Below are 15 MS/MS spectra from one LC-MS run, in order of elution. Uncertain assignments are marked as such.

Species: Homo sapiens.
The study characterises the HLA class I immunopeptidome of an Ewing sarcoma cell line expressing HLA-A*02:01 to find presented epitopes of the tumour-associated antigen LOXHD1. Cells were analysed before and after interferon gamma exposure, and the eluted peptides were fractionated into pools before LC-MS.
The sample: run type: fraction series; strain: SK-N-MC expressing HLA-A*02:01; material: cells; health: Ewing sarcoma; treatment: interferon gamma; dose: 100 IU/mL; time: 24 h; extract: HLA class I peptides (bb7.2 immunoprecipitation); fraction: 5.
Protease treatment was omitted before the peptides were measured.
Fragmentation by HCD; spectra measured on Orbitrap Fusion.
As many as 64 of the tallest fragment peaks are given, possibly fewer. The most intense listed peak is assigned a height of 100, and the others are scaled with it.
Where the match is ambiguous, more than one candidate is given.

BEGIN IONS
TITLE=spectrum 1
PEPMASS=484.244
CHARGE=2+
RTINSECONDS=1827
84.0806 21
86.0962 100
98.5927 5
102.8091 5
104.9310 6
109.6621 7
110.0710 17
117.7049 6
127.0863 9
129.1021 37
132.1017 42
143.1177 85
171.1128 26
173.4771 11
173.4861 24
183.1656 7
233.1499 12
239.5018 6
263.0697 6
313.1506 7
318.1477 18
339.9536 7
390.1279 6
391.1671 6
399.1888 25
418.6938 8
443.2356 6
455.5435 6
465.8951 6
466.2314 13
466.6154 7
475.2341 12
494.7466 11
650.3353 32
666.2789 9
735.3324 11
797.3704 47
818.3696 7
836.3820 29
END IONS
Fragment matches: 84.08 = imm(K-NH3), 86.10 = imm(L/I), 132.10 = y1, 143.12 = a2, 171.11 = b2, 233.15 = y2, 263.07 = internal M[Oxidation]D, 318.15 = b3, 391.17 = internal M[Oxidation]DK, 399.19 = y7^2, 418.69 = b8^2, 475.23 = parent-H2O^2, 650.34 = y6, 735.33 = b7, 797.37 = y7, 818.37 = b8-H2O, 836.38 = b8
Match: GLM[Oxidation]DKSSTI
Match confidence: moderate
Observed mass: 966.473 Da

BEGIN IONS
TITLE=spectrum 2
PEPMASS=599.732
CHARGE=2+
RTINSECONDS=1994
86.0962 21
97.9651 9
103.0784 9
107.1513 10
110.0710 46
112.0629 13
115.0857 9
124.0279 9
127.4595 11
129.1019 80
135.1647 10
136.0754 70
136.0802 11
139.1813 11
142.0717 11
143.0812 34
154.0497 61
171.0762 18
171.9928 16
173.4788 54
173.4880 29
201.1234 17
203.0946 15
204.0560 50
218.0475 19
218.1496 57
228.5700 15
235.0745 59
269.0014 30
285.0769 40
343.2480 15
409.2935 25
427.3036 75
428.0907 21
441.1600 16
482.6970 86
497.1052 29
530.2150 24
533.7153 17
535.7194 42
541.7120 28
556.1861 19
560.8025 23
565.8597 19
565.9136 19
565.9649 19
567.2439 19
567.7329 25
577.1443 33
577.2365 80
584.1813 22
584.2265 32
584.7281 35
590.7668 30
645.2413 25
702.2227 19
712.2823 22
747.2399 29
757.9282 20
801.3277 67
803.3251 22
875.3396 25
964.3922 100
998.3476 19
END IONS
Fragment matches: -
Match: unknown
Observed mass: 1197.449 Da

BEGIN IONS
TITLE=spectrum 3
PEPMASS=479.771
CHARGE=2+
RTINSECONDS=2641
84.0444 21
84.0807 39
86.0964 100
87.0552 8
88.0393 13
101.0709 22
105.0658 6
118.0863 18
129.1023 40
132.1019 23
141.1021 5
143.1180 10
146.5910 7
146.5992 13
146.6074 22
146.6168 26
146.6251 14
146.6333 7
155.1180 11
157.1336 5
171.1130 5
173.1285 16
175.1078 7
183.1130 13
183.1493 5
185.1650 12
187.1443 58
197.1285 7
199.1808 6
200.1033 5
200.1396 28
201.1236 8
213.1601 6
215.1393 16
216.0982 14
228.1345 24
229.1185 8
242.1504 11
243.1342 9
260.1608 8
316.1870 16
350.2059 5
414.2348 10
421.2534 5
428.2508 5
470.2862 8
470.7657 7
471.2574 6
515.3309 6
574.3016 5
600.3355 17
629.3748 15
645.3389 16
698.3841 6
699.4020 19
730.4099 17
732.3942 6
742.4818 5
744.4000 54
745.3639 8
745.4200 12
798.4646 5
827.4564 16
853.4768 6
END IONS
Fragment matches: 86.10 = imm(L/I), 87.06 = imm(N), 88.04 = imm(D), 171.11 = y2-H2O, 187.14 = a2, 197.13 = b2-H2O, 215.14 = b2, 470.77 = parent-H2O^2, 471.26 = parent-NH3^2, 515.33 = y5, 629.37 = y6, 744.40 = y7
Match: TLDNGLRVA
Match confidence: moderate
Observed mass: 957.527 Da
Apparently also in the isolation window: KVAETAVQL, 2+, precursor 479.78. Ions: 132.10 = y1, 260.16 = y2, 428.25 = b4, 600.34 = b6, 699.40 = b7, 827.46 = b8

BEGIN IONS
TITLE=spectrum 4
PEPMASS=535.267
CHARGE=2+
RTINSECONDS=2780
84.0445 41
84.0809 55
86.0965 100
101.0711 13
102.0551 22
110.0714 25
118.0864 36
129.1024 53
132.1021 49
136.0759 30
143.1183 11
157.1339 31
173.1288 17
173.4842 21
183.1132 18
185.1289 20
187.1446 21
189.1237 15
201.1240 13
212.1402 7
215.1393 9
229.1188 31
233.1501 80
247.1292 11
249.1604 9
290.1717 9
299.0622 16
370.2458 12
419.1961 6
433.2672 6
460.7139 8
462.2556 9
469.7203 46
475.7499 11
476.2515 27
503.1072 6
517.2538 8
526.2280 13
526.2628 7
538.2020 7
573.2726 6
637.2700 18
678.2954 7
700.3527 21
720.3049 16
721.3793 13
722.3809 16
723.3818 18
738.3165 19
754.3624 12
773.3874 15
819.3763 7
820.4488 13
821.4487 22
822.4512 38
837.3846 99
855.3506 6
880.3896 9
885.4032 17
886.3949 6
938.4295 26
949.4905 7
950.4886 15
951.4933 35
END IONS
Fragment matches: -
Match: no confident match
Observed mass: 1068.519 Da

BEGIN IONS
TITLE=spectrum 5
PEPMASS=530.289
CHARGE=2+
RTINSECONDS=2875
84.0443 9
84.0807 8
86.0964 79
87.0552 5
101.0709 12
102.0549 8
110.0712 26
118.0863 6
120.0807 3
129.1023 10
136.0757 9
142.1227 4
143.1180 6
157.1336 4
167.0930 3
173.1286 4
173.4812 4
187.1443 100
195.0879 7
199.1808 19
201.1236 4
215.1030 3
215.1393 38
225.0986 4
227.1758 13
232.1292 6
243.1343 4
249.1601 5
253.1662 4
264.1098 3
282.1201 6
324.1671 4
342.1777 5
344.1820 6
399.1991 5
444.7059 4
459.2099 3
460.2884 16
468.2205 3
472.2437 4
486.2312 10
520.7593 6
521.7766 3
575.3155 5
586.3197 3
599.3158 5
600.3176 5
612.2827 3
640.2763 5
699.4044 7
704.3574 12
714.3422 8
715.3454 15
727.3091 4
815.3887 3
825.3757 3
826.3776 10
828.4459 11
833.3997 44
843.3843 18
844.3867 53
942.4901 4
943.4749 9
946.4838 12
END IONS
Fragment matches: 84.04 = imm(E-H2O), 86.10 = imm(L/I), 102.05 = imm(E), 199.18 = a2, 227.18 = b2, 460.29 = y4, 521.78 = parent-NH3^2, 575.32 = y5, 704.36 = y6, 815.39 = y7-H2O, 833.40 = y7, 946.48 = y8
Match: ILEEDLRTA
Match confidence: very strong
Elemental formula: C45H78N12O17
Intensity explained: 31%
Observed mass: 1058.563 Da
Apparently also in the isolation window: TLEDLSGHSV, 2+, precursor 529.26. Ions: 118.09 = y1, 215.14 = b2, 342.18 = y3, 344.18 = b3, 399.20 = y4, 459.21 = b4, 486.23 = y5, 599.32 = y6, 714.34 = y7, 843.38 = y8

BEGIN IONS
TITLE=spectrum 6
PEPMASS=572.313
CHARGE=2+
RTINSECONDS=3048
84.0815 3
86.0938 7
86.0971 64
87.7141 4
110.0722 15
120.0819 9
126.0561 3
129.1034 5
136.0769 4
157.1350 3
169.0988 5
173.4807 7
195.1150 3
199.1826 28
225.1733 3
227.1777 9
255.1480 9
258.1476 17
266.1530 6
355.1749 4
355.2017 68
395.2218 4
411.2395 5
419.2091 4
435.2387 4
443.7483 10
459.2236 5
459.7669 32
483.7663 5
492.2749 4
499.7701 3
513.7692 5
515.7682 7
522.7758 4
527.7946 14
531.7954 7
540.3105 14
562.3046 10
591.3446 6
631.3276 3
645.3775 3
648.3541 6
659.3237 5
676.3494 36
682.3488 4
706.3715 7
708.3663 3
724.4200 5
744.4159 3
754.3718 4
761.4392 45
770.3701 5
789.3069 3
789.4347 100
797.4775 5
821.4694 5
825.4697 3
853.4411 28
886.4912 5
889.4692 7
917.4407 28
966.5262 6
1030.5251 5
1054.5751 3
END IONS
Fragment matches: 86.10 = imm(L/I), 136.08 = imm(Y), 169.10 = internal PA, 195.12 = internal PP, 258.15 = y3, 266.15 = internal PPA, 355.20 = y4, 395.22 = b6^2, 435.24 = b7-NH3^2, 443.75 = b7^2, 483.77 = b8-NH3^2, 492.27 = b8^2, 527.79 = b9^2, 562.30 = b4, 648.35 = a5, 659.32 = b5-NH3, 676.35 = b5, 761.44 = a6, 789.43 = b6, 886.49 = b7, 1054.58 = b9
Match: RLYENLPPAA
Match confidence: strong
Elemental formula: C52H82N14O15
Intensity explained: 56%
Observed mass: 1142.611 Da
Apparently also in the isolation window: LLFDRPM[Oxidation]HV, 2+, precursor 572.30. Ions: 227.18 = b2, 255.15 = y2, 645.38 = b5, 770.37 = y6, 889.47 = b7, 917.44 = y7, 1030.53 = y8

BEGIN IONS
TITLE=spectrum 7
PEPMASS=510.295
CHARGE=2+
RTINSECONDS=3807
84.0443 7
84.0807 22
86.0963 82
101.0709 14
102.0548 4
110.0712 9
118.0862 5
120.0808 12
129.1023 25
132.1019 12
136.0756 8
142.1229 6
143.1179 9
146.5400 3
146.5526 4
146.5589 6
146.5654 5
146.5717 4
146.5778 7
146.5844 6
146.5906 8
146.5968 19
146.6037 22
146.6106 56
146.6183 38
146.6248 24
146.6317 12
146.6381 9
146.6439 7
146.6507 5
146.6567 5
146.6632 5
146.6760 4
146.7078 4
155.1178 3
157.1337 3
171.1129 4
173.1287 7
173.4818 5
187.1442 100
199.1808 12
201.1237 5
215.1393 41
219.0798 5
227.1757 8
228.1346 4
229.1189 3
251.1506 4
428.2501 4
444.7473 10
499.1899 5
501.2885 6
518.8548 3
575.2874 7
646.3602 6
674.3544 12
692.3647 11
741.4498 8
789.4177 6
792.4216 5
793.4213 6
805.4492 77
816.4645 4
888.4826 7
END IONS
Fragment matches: 84.08 = imm(K-NH3), 86.10 = imm(L/I), 132.10 = y1, 187.14 = a2, 199.18 = internal IL-CO, 201.12 = internal LD-CO, 215.14 = b2, 219.08 = internal AM[Oxidation], 227.18 = internal IL, 229.12 = internal LD, 428.25 = internal LDKA, 444.75 = b8^2, 501.29 = parent-H2O^2, 674.35 = y6-H2O, 692.36 = y6, 741.45 = y7-CH4SO, 789.42 = b7, 805.45 = y7, 888.48 = b8
Match: TILDKAM[Oxidation]VL
Match confidence: moderate
Observed mass: 1018.575 Da

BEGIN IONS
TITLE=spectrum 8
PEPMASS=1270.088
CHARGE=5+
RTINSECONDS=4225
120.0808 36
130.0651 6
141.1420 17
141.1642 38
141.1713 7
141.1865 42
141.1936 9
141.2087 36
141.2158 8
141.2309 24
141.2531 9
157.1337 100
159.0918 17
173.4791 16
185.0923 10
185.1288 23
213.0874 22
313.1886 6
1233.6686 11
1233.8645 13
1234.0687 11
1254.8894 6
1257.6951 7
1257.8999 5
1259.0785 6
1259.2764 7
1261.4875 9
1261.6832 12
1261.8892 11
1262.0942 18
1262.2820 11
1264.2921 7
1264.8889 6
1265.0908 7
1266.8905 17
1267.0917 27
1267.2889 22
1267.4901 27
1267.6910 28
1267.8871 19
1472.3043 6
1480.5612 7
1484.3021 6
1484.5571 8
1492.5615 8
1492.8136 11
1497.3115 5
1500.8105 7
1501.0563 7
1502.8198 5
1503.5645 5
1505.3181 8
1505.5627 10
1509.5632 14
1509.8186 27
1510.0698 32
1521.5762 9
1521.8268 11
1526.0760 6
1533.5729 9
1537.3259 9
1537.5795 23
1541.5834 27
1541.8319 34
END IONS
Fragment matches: -
Match: unassigned
Observed mass: 6345.404 Da

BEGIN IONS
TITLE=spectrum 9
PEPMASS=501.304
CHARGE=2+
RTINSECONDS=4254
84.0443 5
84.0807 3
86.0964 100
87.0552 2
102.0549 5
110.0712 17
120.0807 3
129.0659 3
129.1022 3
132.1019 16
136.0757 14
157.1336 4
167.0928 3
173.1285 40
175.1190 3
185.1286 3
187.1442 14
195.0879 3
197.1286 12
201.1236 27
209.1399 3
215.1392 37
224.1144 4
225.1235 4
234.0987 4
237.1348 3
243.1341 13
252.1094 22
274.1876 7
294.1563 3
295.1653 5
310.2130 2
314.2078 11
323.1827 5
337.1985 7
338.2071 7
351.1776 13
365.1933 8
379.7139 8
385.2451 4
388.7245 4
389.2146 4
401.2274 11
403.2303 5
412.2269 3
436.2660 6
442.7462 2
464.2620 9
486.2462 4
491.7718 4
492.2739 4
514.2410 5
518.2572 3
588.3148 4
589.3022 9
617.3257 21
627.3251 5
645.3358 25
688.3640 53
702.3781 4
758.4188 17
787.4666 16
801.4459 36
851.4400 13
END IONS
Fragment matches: -
Match: none found
Observed mass: 1000.593 Da

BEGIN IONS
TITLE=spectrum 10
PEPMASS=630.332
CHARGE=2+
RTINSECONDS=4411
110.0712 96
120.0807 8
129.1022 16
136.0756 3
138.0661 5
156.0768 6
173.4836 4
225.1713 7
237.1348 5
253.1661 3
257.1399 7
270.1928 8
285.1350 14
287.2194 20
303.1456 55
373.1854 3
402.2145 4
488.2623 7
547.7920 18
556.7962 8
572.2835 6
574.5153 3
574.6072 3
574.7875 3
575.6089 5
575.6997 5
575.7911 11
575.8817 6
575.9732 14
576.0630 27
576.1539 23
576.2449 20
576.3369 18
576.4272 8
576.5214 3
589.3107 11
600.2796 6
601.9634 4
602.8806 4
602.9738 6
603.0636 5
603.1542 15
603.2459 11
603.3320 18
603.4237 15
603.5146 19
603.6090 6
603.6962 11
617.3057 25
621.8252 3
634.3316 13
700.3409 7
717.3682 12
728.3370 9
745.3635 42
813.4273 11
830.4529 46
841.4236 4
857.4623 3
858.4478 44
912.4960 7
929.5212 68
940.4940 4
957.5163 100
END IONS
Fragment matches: -
Match: none found
Observed mass: 1258.649 Da

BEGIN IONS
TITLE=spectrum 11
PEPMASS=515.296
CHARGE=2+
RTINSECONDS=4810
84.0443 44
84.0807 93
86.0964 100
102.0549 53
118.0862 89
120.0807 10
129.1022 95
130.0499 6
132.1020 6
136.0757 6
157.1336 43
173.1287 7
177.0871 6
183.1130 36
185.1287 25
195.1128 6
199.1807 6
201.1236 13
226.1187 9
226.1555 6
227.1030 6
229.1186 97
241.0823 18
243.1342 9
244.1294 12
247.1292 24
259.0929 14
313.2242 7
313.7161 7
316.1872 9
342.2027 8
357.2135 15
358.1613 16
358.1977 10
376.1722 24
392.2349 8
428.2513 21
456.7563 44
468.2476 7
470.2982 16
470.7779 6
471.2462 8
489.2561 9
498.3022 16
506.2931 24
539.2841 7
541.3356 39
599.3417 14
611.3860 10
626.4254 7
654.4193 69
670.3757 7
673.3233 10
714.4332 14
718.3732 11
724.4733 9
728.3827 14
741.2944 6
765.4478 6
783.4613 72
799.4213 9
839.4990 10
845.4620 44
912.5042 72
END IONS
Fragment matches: 84.04 = imm(E-H2O), 84.08 = imm(K-NH3), 86.10 = imm(L/I), 102.05 = imm(E), 118.09 = y1, 157.13 = internal AL-CO, 183.11 = b2-NH3, 185.13 = internal AL, 229.12 = y2-H2O, 241.08 = internal EE-H2O, 243.13 = internal LE, 247.13 = y2, 259.09 = internal EE, 313.22 = b3, 342.20 = internal LEV, 358.16 = y3-H2O, 376.17 = y3, 392.23 = b7^2, 456.76 = b8^2, 471.25 = y4-H2O, 489.26 = y4, 506.29 = parent-H2O^2, 541.34 = b5, 626.43 = a6, 654.42 = b6, 765.45 = b7-H2O, 783.46 = b7, 912.50 = b8
Match: KALEVLEEV
Match confidence: moderate
Next best: ISQVLLEEV - very weak
More than one peptide fits the precursor and some of the fragments.
Observed mass: 1028.577 Da

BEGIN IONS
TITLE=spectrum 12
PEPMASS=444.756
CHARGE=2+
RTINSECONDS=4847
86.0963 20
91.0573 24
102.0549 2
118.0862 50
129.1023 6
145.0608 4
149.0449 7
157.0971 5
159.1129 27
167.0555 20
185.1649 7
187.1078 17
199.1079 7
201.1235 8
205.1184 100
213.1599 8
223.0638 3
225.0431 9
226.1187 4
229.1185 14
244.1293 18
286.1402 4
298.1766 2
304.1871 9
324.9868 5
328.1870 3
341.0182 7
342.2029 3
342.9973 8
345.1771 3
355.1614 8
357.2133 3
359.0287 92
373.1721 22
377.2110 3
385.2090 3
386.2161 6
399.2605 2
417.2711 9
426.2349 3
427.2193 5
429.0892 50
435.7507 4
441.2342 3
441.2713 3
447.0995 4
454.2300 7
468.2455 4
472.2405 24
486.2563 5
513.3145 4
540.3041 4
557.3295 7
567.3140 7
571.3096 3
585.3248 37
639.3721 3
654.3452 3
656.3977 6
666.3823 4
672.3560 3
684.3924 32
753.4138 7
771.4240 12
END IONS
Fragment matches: 86.10 = imm(L/I), 102.05 = imm(E), 118.09 = y1, 129.10 = internal GV-CO, 145.06 = b2, 157.10 = internal GV, 185.16 = internal VL-CO, 187.11 = y2-H2O, 201.12 = internal VE-CO, 205.12 = y2, 213.16 = internal VL, 226.12 = b3-H2O, 229.12 = internal VE, 244.13 = b3, 286.14 = internal GVE, 304.19 = y3, 328.19 = internal VEV, 342.20 = internal EVL, 345.18 = a4, 355.16 = b4-H2O, 373.17 = b4, 385.21 = internal GVEV, 399.26 = y4-H2O, 417.27 = y4, 435.75 = parent-H2O^2, 441.27 = internal VEVL, 454.23 = b5-H2O, 472.24 = b5, 557.33 = a6, 567.31 = b6-H2O, 585.32 = b6, 656.40 = a7, 666.38 = b7-H2O, 684.39 = b7, 753.41 = b8-H2O, 771.42 = b8
Match: SGVEVLVSV
Match confidence: very strong
Elemental formula: C39H69N9O14
Intensity explained: 60%
Observed mass: 887.497 Da

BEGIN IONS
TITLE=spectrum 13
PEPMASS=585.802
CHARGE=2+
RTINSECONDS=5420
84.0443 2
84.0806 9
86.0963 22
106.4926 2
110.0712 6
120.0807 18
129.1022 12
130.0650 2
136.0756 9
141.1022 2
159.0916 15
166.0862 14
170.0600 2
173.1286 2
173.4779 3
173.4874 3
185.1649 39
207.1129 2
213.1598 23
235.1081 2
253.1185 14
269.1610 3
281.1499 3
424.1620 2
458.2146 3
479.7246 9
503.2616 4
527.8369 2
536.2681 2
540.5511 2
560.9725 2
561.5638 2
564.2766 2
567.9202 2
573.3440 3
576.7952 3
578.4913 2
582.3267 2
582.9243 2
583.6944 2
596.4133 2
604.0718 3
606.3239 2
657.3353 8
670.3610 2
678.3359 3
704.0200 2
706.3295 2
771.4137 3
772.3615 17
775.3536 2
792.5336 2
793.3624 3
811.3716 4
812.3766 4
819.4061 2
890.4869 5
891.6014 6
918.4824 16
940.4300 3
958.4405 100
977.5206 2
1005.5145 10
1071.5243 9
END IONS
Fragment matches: -
Match: unidentified
Observed mass: 1169.589 Da

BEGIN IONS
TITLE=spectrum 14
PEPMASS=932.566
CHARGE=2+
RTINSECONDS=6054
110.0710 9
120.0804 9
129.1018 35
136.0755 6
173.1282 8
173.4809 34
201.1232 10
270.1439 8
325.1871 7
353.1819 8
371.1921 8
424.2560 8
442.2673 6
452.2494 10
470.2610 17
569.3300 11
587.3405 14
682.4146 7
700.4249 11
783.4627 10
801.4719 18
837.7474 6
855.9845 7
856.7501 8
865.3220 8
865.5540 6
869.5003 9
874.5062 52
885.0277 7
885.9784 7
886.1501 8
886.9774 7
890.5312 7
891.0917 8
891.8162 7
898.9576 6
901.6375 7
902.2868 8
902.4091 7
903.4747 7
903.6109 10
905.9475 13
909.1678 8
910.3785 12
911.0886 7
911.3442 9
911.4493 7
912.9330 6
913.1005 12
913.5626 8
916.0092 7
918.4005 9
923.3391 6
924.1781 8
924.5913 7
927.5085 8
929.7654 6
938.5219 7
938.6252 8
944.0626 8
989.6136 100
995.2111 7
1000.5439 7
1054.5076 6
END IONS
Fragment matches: -
Match: unidentified
Observed mass: 1863.117 Da

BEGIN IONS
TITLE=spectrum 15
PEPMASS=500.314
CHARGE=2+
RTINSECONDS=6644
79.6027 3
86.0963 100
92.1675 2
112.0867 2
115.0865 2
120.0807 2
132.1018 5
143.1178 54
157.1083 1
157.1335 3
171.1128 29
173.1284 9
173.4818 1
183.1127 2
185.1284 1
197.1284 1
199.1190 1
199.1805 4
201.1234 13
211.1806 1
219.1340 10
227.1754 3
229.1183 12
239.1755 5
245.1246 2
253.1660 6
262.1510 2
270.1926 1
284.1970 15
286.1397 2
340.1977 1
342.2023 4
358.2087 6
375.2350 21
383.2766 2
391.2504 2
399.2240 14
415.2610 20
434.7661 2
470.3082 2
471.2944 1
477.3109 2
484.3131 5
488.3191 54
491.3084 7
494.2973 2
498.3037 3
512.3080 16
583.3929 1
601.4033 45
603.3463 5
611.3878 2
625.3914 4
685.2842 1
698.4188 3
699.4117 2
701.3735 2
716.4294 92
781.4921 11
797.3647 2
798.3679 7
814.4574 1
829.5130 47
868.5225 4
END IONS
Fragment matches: 86.10 = imm(L/I), 112.09 = imm(R-NH3), 132.10 = y1, 143.12 = a2, 157.13 = internal AL-CO, 171.11 = b2, 173.13 = internal LS-CO, 183.11 = internal LS-H2O, 185.13 = internal AL, 199.18 = internal IL-CO, 201.12 = internal LS, 227.18 = internal IL, 229.12 = internal LD, 270.19 = y2-H2O, 284.20 = b3, 342.20 = internal LDI, 358.21 = y3-NH3, 375.24 = y3, 399.22 = b4, 415.26 = y7^2, 434.77 = b8^2, 470.31 = y4-H2O, 471.29 = y4-NH3, 484.31 = a5, 488.32 = y4, 491.31 = parent-H2O^2, 494.30 = b5-H2O, 512.31 = b5, 583.39 = y5-H2O, 601.40 = y5, 625.39 = b6, 698.42 = y6-H2O, 716.43 = y6, 829.51 = y7, 868.52 = b8
Match: VALDILSRI
Match confidence: strong
Elemental formula: C45H82N12O13
Intensity explained: 88%
Observed mass: 998.613 Da